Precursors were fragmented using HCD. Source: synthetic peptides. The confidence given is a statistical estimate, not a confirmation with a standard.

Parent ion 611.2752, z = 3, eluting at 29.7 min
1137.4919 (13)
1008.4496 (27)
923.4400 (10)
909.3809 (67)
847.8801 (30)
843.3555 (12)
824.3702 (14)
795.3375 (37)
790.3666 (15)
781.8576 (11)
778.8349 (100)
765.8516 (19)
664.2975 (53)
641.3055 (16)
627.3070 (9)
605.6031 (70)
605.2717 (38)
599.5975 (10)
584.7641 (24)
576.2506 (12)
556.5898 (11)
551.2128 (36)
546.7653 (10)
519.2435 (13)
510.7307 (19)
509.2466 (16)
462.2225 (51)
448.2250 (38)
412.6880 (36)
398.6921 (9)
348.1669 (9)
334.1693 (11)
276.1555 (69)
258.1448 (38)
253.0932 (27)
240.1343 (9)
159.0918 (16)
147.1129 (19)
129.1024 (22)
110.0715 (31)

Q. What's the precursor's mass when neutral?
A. It comes to 1830.804 Da, via (m/z − 1.00728) × 3.

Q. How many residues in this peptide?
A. A total of 14 residues.

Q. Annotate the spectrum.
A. 778.8349: b12^2, 605.6031: prec-NH3^3, 276.1555: y2, 909.3809: y7, 664.2975: y5, 462.2225: b7^2, 605.2717: prec-H2O^3, 258.1448: y2-H2O, 795.3375: y6, 412.6880: b6^2, 551.2128: y4, 110.0715: imm H, 847.8801: y13^2, 253.0932: b2, 1008.4496: y8, 584.7641: b9^2, 129.1024: y1-H2O, 510.7307: b8-NH3^2, 147.1129: y1, 641.3055: b10^2, 509.2466: b4, 159.0918: imm W, 790.3666: y12^2, 824.3702: b6, 1137.4919: y9, 519.2435: b8^2, 576.2506: b9-NH3^2, 843.3555: b13^2, 781.8576: y12-NH3^2, 923.4400: b7, 348.1669: b5^2

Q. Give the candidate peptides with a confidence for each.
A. HDQKWEVNMIC(+57.02)DEK
ID confidence: very high, 99%

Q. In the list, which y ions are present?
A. y1, y2, y4, y5, y6, y7, y8, y9, y12 and y13.

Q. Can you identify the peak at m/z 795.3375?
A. m/z: 795.3375 | Ion: y6 | Description: the last 6 residues (MICDEK), charge 1+

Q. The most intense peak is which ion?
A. At m/z 778.8349: b12^2, corresponding to the first 12 residues (HDQKWEVNMICD), charge 2+.